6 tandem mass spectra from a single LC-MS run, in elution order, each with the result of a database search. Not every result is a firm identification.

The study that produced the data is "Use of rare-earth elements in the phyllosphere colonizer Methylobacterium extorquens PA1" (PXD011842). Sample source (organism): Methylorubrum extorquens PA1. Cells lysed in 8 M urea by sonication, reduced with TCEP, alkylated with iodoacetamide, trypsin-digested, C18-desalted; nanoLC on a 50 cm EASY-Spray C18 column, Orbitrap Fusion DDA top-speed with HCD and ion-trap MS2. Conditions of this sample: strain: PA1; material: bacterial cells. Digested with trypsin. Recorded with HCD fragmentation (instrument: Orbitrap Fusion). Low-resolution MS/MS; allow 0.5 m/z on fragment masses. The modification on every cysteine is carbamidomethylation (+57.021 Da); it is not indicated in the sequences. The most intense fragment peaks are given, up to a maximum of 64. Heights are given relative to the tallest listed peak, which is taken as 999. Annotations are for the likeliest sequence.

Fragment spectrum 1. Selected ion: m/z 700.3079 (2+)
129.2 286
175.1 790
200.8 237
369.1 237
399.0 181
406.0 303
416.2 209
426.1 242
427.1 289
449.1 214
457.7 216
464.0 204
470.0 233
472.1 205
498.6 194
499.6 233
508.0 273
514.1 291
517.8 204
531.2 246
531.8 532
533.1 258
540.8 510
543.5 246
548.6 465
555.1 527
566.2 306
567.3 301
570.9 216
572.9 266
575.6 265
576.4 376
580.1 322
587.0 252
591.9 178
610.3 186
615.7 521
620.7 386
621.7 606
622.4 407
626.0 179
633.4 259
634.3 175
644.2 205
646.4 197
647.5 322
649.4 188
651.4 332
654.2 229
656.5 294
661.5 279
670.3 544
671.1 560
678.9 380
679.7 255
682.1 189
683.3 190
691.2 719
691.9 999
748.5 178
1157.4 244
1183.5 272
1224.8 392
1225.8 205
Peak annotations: nothing assigned
Possible sequences: no confident match

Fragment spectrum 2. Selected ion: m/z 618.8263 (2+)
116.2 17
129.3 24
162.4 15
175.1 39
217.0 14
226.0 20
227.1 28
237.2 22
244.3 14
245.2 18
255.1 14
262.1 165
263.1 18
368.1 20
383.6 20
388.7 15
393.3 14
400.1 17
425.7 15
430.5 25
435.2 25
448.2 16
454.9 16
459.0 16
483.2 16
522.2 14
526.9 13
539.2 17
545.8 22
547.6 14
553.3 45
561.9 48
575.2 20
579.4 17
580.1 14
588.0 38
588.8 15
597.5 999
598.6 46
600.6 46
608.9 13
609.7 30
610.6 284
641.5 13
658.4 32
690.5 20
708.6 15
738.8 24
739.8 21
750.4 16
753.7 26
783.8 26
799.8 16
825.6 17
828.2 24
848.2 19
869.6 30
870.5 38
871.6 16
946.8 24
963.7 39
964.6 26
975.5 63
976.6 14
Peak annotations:
mz,ion
175.1,y1
262.1,y2
869.6,y8
435.2,y8++
561.9,y10++
975.5,b9
976.6,b9 13C
Possible sequences:
- [+43.0058]-APRPNPGLESR, 80%

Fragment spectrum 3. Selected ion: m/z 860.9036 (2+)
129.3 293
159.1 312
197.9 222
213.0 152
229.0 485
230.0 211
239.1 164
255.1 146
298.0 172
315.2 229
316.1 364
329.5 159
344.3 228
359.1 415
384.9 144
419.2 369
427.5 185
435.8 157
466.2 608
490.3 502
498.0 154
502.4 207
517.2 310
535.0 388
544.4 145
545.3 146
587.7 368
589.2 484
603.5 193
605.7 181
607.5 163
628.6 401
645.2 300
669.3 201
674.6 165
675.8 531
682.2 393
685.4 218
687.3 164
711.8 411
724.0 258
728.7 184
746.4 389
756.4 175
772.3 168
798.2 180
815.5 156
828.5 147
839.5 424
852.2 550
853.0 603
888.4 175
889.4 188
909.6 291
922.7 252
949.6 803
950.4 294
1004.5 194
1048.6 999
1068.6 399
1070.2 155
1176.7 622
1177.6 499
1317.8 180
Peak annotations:
mz,ion
419.2,y4
490.3,y5
603.5,y6
949.6,y9
1048.6,y10
1176.7,y11
682.2,y12++
746.4,y13++
359.1,b3
545.3,b4
772.3,b6
724.0,b13++
344.3,y3-H2O
852.2,prec-H2O++
159.1,imm(W)
950.4,y9 13C
1177.6,y11 13C
Possible sequences:
- [+43.0058]-ADEWKVDCAIAGSQK, 75%

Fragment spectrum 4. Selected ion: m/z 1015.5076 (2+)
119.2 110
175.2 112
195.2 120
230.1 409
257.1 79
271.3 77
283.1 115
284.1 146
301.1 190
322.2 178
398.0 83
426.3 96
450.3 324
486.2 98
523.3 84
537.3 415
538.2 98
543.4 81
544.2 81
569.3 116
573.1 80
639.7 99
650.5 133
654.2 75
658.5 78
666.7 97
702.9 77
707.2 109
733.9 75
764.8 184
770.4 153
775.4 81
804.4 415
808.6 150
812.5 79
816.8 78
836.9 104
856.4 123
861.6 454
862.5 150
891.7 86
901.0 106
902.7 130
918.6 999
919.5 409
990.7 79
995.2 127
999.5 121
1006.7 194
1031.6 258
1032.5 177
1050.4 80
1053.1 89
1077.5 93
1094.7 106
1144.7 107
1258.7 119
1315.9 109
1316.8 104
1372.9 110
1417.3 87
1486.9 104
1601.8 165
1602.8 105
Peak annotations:
mz,ion
175.2,y1
322.2,y2
450.3,y4
537.3,y5
650.5,y6
804.4,y8
861.6,y9
918.6,y10
1031.6,y11
1144.7,y12
1258.7,y14
658.5,y15++
1486.9,y18
1601.8,y19
901.0,y21++
230.1,b2
301.1,b3
544.2,b5
999.5,b12
283.1,b3-H2O
284.1,b3-NH3
812.5,b10-NH3
1006.7,prec-H2O++
538.2,y5 13C
862.5,y9 13C
919.5,y10 13C
1032.5,y11 13C
1602.8,y19 13C
Possible sequences:
- TQAQN[+0.9840]GGGGGGLLGGPGLSGAFR, 98%
Modifications: deamidation on N5 | Error: +1.4 ppm | Protein match: Uncharacterized protein (BK022_27555, A0A1S1NKF1) | Residues: 172-194

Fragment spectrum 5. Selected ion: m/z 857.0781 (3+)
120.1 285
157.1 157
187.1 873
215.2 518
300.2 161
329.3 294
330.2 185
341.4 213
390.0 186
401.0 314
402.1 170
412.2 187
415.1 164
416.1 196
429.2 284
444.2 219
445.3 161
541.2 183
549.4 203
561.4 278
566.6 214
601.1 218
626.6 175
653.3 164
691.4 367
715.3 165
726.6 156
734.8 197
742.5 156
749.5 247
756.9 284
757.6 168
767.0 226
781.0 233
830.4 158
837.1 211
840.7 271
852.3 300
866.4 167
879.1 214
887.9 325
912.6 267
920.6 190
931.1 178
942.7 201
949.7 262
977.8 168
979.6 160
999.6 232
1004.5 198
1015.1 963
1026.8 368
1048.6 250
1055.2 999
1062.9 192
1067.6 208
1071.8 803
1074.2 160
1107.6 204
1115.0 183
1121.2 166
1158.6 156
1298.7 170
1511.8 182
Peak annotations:
mz,ion
561.4,y4
979.6,y8
1107.6,y9
1511.8,y12
756.9,y12++
949.7,y16++
1055.2,y18++
215.2,b2
329.3,b3
866.4,b16++
1004.5,b18++
653.3,b6-H2O
187.1,a2
Possible sequences:
- TINMPNDATVEDCKAAYLLSWR selected as M+1, 50%

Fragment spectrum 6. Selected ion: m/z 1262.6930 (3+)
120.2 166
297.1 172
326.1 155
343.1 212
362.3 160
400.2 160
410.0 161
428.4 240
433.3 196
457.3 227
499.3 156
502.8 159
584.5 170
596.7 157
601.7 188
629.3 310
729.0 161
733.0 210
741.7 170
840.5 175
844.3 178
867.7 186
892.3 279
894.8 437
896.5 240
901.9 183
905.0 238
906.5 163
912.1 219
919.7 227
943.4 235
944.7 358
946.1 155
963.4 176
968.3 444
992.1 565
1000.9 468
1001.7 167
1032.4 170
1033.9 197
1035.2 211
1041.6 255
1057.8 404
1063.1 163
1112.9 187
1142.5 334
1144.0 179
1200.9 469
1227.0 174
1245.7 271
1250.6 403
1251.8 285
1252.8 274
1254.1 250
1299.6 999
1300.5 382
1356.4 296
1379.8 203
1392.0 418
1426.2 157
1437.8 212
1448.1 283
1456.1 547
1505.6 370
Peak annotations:
mz,ion
343.1,y3
400.2,y4
499.3,y5
894.8,y18++
944.7,y19++
1000.9,y20++
1299.6,y26++
1356.4,y27++
1392.0,y28++
1456.1,y29++
1505.6,y30++
433.3,b4
1245.7,y13-H2O
992.1,y20-H2O++
629.3,b6-H2O
120.2,imm(F)
Possible sequences:
- FLGDTIEVEAIAQNGQVLVNGRPTPLTAPN[+0.9840]GLVGPVK, 30%
- FLGDTIEVEAIAQN[+0.9840]GQVLVNGRPTPLTAPNGLVGPVK, 25%
- FLGDTIEVEAIAQNGQVLVN[+0.9840]GRPTPLTAPNGLVGPVK, 15%
- FLGDTIEVEAIAQNGQVLVNGRPTPLTAPNGLVGPVK selected as M+1, 10%